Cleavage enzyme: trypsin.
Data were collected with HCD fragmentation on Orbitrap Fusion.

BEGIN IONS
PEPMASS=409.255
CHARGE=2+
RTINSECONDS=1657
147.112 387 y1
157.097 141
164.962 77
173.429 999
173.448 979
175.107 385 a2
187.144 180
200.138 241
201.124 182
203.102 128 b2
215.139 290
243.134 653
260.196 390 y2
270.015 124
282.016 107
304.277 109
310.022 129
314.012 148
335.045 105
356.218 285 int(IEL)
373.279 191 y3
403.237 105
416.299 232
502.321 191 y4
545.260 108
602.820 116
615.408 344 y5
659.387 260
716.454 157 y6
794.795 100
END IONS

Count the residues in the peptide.
7 amino acid residues.

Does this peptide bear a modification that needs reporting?
The answer is no.

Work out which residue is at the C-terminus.
K = lysine.

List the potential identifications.
TTIELLK, probability 99%